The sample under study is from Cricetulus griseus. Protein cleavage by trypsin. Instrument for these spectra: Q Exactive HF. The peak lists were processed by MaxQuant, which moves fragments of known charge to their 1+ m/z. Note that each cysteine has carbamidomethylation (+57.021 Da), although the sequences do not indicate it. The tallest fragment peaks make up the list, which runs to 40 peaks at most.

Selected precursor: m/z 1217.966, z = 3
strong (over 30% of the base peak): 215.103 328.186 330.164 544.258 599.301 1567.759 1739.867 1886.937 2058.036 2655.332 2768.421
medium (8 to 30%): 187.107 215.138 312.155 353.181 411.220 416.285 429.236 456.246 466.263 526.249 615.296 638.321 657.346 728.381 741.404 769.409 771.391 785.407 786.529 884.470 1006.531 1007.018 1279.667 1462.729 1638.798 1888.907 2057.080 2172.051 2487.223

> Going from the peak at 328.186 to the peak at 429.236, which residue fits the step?
Peak-to-peak difference 101.050; matches threonine (T), residue mass 101.048.

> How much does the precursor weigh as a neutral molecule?
3650.876 Da, calculated as (m/z − 1.00728) × 3.

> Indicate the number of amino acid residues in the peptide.
Number of residues: 35.

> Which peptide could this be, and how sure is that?
#1 DVITDIAGVIPATTIDGIFTACQSGSFDKLEAVVK 0.99

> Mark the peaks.
- 187.107: a2
- 215.103: b2
- 215.138: int IT
- 312.155: int ITD-18
- 328.186: b3
- 330.164: int ITD
- 411.220: b4-18
- 416.285: y4
- 429.236: b4
- 526.249: b5-18
- 544.258: b5
- 599.301: int PATTID
- 657.346: b6
- 728.381: b7
- 785.407: b8
- 884.470: b9
- 1279.667: y12
- 1462.729: y28^2
- 1567.759: y14
- 1638.798: y15
- 1739.867: y16
- 1886.937: y17
- 2172.051: y20
- 2487.223: y23
- 2655.332: y25
- 2768.421: y26